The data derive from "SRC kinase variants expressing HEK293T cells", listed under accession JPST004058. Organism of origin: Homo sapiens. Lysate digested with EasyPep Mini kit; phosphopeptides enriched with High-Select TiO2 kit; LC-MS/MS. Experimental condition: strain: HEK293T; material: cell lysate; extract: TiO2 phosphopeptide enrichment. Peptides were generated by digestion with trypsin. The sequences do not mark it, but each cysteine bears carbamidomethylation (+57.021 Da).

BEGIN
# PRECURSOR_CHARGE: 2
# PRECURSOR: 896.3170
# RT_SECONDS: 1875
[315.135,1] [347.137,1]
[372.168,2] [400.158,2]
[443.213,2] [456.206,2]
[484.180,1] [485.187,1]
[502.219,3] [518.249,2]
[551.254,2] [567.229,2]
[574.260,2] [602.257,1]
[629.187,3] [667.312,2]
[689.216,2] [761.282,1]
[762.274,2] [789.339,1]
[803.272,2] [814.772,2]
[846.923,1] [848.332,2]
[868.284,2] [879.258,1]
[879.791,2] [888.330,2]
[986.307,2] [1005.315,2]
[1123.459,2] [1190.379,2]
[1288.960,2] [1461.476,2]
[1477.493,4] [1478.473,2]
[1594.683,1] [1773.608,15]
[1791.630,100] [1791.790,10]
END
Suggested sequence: WQGETWY(ph)Y(ph)GPCGK - probable, 90%
PTMs: phosphorylation on Y7 and phosphorylation on Y8; Elemental formula: C76H100N18O27P2S; Explained intensity: 62%; Backbone bonds with an ion: 6 of 12; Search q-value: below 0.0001; Organism: Homo sapiens; Neutral mass: 1790.619 Da
Peak annotations: 347.137: y3-NH3, 372.168: b3, 484.180: b4-NH3, 518.249: y5, 574.260: a5, 602.257: b5, 761.282: y6, 803.272: y12^2, 1190.379: y8, 1477.493: y11, 1791.630: precursor